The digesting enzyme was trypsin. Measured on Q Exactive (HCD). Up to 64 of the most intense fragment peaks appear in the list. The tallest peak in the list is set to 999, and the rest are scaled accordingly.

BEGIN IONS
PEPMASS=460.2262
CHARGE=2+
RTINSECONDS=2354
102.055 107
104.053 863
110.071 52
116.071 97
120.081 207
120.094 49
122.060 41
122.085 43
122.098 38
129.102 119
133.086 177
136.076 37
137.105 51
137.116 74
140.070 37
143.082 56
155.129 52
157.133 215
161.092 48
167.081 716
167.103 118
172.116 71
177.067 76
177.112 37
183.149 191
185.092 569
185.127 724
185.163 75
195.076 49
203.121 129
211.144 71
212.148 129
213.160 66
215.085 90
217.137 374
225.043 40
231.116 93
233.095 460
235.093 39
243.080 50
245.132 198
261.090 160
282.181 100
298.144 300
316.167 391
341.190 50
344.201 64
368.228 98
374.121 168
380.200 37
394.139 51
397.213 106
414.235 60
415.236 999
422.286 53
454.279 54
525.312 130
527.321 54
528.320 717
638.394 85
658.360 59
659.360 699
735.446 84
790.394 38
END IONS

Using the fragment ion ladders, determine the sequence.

Precursor neutral mass is 918.438 Da (m/z 460.2262, charge state 2+).

y ions, from the C-terminus, starting at water plus a proton (19.018):
y1 185.127: +166.109 = R(+10.01)
y2 316.167: +131.040 = M
y3 415.236: +99.069 = V
y4 528.320: +113.084 = L/I
y5 659.360: +131.040 = M
y6 790.394: +131.034 = M
Gap between the last y ion and the whole peptide (MH+): 129.05 = E

Match = EMMIVMR[+10.0083], mass (calc.) = 918.436 Da. Caveat: nothing in these steps tells L from I.

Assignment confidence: almost certain, 99%
Fragment matches: a_1 (102.055), imm M (104.053), y_1 (185.127), IV-CO internal (185.163), VM-CO internal (203.121), IV internal (213.160), MI-CO internal (217.137), VM internal (231.116), a_2 (233.095), b_2-H2O (243.080), MI internal (245.132), b_2 (261.090), y_2 (316.167), MIV internal (344.201), b_3-H2O (374.121), y_3 (415.236), y_4 (528.320), y_5 (659.360), y_6 (790.394)